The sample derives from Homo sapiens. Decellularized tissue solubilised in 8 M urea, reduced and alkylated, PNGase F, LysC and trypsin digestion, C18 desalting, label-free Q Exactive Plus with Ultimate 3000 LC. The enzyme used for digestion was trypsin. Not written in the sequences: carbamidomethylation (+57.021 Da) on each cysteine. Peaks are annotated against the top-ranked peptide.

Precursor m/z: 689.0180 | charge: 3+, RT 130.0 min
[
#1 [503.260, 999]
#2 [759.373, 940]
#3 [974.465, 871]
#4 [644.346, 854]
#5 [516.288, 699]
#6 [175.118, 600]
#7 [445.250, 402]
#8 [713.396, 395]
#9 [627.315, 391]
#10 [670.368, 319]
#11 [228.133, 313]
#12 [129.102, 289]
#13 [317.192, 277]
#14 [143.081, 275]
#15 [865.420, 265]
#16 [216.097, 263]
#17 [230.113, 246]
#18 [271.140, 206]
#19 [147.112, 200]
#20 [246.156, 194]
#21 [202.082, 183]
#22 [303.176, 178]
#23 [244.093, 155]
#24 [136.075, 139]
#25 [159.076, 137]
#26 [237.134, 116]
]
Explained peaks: [(143.081, "b(1)"), (175.118, "y(1)"), (216.097, "internal SQ"), (228.133, "internal QV"), (237.134, "internal VH"), (244.093, "internal QD"), (246.156, "y(2)"), (271.140, "b(2)"), (317.192, "y(3)"), (445.250, "y(4)"), (516.288, "y(5)"), (627.315, "b(5)"), (644.346, "y(6)"), (759.373, "y(7)"), (865.420, "b(7)"), (974.465, "y(9)")]
Proposed peptide: (+43.01)-VQEQVHTLLSQDQAQAAR
Reliability: very likely
Molecular formula: C85H141N29O31 | Error: -1.3 ppm | Matched intensity: 69% | Bond coverage: 12 of 17 | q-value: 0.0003 | From protein: Cytoskeleton-associated protein 4 (CKAP4, Q07065) | Position in protein: 506-523 | Precursor neutral mass: 2064.032 Da